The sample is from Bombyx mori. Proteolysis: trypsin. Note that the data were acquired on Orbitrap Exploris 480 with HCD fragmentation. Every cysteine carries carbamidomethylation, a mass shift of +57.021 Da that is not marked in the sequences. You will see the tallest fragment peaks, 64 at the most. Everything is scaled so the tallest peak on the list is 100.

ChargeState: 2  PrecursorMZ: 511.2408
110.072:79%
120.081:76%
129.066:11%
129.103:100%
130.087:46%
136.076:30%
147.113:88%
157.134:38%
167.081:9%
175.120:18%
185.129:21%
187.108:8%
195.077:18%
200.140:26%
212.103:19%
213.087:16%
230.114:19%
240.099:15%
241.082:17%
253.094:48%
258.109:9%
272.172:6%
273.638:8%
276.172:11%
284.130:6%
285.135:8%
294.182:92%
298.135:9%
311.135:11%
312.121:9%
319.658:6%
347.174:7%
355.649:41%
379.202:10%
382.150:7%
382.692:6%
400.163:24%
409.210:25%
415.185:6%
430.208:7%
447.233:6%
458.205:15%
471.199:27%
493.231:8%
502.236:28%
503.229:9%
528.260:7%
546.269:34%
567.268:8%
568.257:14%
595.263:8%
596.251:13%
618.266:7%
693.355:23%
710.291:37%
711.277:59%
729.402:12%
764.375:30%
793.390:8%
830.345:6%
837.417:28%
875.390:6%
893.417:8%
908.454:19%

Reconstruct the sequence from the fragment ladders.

The precursor has m/z 511.2408 and charge 2+, which gives a neutral mass of 1020.467 Da.

y ions in order from the C-terminus, measured from water plus a proton (19.018):
y1 147.113: +128.095 = K
y2 294.182: +147.069 = F
y3 409.210: +115.028 = D
y4 546.269: +137.059 = H
y6 764.375: +218.106 = a gap that fits A + F (order open)
y7 893.417: +129.042 = E
Subtracting the last y ion from MH+: 128.06 = Q

Result: QE<gap 218.106>HDFK, incomplete where a mass is shown.

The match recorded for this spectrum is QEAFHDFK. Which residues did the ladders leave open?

218.106 = AF (calculated 218.106)
Whole peptide: calculated 1020.466 Da, measured 1020.467.

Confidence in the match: 0.99
Labelled peaks:
147.113 → y1
294.182 → y2
409.210 → y3
546.269 → y4
273.638 → y4^2
347.174 → y5^2
764.375 → y6
382.692 → y6^2
893.417 → y7
258.109 → b2
129.103 → y1-18
130.087 → y1-17
276.172 → y2-18
528.260 → y4-18
240.099 → b2-18
241.082 → b2-17
311.135 → b3-18
312.121 → b3-17
458.205 → b4-18
595.263 → b5-18
596.251 → b5-17
298.135 → b5-18^2
710.291 → b6-18
711.277 → b6-17
355.649 → b6-18^2
230.114 → a2
502.236 → prec-18^2
253.094 → HD internal
285.135 → FH internal
400.163 → FHD internal
471.199 → AFHD internal
110.072 → Imm-H
120.081 → Imm-F